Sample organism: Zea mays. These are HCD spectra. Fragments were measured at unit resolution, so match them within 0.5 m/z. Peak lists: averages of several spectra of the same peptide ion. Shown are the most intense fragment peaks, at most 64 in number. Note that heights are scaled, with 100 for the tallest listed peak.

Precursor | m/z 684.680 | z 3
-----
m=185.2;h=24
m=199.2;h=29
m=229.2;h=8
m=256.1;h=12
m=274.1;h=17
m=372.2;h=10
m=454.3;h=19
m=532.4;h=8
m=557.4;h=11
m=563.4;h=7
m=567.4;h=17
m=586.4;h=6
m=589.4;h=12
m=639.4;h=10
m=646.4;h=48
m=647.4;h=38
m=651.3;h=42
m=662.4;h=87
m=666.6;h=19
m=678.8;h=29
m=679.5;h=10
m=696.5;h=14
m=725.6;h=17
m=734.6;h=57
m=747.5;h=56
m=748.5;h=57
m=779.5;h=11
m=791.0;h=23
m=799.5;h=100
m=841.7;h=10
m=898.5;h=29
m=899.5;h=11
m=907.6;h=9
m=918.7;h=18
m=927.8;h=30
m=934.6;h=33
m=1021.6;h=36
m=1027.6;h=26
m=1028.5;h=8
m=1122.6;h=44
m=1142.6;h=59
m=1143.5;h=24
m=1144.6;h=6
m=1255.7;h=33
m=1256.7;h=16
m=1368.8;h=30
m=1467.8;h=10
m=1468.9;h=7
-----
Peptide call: TPDGTIVLIDEVHTPDSSR
Confidence in the match: high, 99%
Other possibilities: none in contention
Chemical formula: C87H142N24O33
Calculated monoisotopic mass: 2051.0171 Da
Matched intensity: 61%
Bonds covered: 12 of 18
Order taken from the database: D3-G4, T14-R19
Ion assignments: 662.4 y6 | 799.5 y7 | 898.5 y8 | 1027.6 y9 | 1142.6 y10 | 1255.7 y11 | 1368.8 y12 | 1467.8 y13 | 734.6 y13++ | 791.0 y14++ | 841.7 y15++ | 927.8 y17++ | 651.3 y18+++ | 199.2 b2 | 725.6 y13-H2O++ | 918.7 y17-H2O++ | 454.3 b5-H2O | 567.4 b6-H2O | 779.5 b8-H2O | 557.4 a6 | 678.8 prec-H2O+++ | 899.5 y8 M+1 | 1028.5 y9 M+1 | 1143.5 y10 M+1 | 1256.7 y11 M+1 | 1468.9 y13 M+1